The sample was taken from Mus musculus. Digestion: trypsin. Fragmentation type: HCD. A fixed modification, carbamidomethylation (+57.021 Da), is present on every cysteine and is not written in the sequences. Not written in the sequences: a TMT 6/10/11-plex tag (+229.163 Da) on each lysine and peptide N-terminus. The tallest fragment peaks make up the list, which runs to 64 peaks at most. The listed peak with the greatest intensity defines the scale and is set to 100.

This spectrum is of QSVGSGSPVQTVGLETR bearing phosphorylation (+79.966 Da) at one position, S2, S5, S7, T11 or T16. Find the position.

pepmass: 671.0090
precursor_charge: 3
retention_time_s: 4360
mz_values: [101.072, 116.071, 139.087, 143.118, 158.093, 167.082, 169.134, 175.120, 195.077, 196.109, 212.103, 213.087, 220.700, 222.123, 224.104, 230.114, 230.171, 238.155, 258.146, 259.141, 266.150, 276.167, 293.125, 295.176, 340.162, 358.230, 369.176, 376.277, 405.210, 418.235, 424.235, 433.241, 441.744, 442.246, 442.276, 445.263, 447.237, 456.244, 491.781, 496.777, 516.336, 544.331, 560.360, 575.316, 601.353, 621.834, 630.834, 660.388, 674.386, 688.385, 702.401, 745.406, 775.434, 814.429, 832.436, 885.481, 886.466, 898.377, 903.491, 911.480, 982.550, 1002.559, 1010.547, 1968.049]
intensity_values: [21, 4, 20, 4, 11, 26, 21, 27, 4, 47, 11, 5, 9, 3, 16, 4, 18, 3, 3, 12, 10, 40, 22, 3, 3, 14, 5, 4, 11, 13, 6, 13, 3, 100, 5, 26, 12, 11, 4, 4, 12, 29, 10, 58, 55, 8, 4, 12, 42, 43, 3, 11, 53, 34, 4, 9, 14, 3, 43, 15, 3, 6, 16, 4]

Result: site S7, QSVGSGS[Phospho]PVQTVGLETR. Putting the modification on S7 matches b(5) at 688.385 and b(6) at 745.406; putting it on S5 does not. The ions y(7) at 775.434, y(8) at 903.491 and y(9) at 1002.559 fit S7 and not T11. The site that agrees with b(3) at 544.331, b(4) at 601.353 and b(5) at 688.385 is S7 and not S2.

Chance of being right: 0.99
Explained peaks:
y(5) 575.316
b(4) 601.353
y(7) 775.434
y(8) 903.491
b(5) 688.385
y(6) 674.386
y(2) 276.167
b(7)-H3PO4 814.429
b(3) 544.331
y(1) 175.120
b(2) 445.263
imm(Q) 101.072
cleaved tag 230.171
b(9)-H3PO4 1010.547
b(8)-H3PO4 911.480
y(8)-NH3 886.466
b(1) 358.230
a(5) 660.388
a(3) 516.336
y(2)-NH3 259.141
internal-QT-H2O 212.103
b(6) 745.406
y(3) 405.210
y(1)-NH3 158.093
y(8)-H2O 885.481
y(9) 1002.559
internal-QT 230.114
internal-TVG 258.146